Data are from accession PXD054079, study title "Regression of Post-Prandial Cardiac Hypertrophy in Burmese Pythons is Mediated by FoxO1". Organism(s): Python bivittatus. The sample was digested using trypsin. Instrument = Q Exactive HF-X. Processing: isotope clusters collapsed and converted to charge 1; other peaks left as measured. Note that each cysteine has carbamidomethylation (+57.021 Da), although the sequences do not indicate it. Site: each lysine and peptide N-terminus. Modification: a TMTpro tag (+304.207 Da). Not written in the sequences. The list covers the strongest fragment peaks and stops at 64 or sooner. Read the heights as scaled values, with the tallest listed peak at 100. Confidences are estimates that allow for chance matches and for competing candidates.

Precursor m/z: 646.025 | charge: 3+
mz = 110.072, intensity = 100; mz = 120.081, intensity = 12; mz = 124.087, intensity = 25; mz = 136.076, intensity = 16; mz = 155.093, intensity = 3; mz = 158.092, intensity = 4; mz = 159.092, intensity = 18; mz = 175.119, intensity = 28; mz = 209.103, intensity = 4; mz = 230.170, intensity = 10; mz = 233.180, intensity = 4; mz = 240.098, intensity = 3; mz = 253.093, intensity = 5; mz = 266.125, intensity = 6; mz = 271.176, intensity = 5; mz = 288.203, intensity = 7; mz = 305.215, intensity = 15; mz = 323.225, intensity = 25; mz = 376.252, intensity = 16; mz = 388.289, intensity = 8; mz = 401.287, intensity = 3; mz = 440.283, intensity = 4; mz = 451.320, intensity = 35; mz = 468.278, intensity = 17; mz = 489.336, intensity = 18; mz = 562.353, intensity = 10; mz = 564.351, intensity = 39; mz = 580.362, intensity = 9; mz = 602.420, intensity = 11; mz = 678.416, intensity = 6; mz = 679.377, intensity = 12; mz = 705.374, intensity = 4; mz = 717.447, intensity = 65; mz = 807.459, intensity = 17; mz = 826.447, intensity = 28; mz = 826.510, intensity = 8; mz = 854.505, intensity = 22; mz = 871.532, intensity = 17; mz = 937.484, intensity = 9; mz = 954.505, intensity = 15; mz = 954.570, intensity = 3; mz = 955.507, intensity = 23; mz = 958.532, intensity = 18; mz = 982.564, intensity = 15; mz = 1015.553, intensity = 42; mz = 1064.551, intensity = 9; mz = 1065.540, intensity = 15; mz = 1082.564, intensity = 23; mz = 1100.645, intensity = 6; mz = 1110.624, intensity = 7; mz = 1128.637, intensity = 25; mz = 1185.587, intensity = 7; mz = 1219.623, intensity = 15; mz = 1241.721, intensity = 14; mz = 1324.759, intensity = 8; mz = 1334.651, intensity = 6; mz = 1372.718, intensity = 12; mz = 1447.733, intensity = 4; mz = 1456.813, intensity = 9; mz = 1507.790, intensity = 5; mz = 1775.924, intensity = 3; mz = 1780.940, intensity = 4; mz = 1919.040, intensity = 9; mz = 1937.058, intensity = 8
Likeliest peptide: AILDHQQFDYIIR
Estimated probability: 99%
Mods: only the fixed ones
Chemical formula: C83[13C]7H139N21[15N]2O24
Calculated monoisotopic mass: 1935.0539 Da
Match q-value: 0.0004
Measured neutral mass: 1935.053 Da
Ions assigned: 110.072: Imm-H, 717.447: b4, 564.351: y4, 175.119: y1, 826.447: y6, 1082.564: y8, 854.505: b5, 489.336: b2, 136.076: Imm-Y, 376.252: b1, 982.564: b6, 1219.623: y9, 954.505: y7, 1065.540: y8-NH3, 305.215: intact tag, 1372.718: b9, 679.377: y5, 120.081: Imm-F, 602.420: b3, 937.484: y7-NH3, 1064.551: y8-H2O, 826.510: a5, 1110.624: b7, 288.203: y2, 1334.651: y10, 266.125: internal HQ, 271.176: y2-NH3, 253.093: internal DH, 158.092: y1-NH3, 1447.733: y11, 954.570: a6, 401.287: y3